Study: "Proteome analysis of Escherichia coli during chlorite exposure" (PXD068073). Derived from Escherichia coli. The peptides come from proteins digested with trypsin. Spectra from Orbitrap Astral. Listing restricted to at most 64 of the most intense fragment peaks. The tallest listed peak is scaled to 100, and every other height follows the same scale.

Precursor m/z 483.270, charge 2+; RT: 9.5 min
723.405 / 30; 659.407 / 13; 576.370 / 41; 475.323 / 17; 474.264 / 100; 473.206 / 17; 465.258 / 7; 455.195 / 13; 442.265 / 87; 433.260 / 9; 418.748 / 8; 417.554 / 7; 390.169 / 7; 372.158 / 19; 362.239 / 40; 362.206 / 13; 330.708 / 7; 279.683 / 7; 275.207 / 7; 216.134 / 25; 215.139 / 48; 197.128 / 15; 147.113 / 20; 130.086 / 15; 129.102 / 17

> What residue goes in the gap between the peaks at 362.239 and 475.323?
Here the gap is 113.084, a match for leucine or isoleucine (L/I) with its residue mass of 113.084.

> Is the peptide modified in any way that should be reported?
Yes; oxidation on M3.

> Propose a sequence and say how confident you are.
  ELM[Oxidation]TISKK	99%

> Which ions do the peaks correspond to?
y1-H2O: 129.102
y1-NH3: 130.086
y1: 147.113
a2: 215.139
int(SK): 216.134
y2: 275.207
y5-H2O^2: 279.683
y6^2: 362.206
y3: 362.239
b3-H2O: 372.158
b3: 390.169
y7^2: 418.748
b4-H2O: 473.206
precursor-H2O^2: 474.264
y4: 475.323
y5: 576.370
y6-CH4SO: 659.407
y6: 723.405

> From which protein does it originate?
Dihydrolipoyllysine-residue acetyltransferase component of pyruvate dehydrogenase complex (aceF, P06959), residues 525 to 532.

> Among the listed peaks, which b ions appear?
b3.